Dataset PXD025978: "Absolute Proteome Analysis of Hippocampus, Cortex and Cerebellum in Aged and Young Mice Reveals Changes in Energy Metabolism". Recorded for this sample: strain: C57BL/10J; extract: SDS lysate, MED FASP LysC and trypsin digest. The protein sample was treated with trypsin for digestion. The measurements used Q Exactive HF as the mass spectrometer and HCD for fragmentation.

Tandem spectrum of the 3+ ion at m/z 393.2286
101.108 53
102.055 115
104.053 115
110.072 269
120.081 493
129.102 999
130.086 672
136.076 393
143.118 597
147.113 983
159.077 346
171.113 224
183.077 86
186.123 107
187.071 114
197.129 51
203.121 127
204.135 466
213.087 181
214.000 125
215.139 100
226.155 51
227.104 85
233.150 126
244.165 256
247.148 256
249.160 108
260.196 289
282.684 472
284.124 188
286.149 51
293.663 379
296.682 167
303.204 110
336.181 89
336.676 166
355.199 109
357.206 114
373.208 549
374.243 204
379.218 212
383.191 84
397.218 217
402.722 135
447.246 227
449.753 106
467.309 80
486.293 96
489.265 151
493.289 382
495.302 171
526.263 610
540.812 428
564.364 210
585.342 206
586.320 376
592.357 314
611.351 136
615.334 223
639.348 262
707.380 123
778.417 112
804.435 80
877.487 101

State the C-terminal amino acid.
It is lysine (K).

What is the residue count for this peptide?
It contains 12 residues.

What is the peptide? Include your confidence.
PPRAAVPDAVGK
Posterior probability: 0.99

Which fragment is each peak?
147.11 → y1
204.14 → y2
303.20 → y3
374.24 → y4
489.27 → y5
586.32 → y6
293.66 → y6++
540.81 → y11++
493.29 → b5
247.15 → b5++
592.36 → b6
296.68 → b6++
804.44 → b8
402.72 → b8++
129.10 → y1-H2O
130.09 → y1-NH3
186.12 → y2-H2O
564.36 → a6
284.12 → int(PDA)
383.19 → int(AVPD)
495.30 → int(PRAAV)
101.11 → imm(K)

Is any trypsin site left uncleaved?
Missed cleavage count: 1; located after R3.

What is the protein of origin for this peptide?
Sodium/potassium-transporting ATPase subunit alpha-1 (Atp1a1, Q8VDN2), residues 594 to 605; it is shared, with other genes numbering 2.

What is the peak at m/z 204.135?
m/z 204.135, ion y2, the last 2 residues (GK), charge 1+.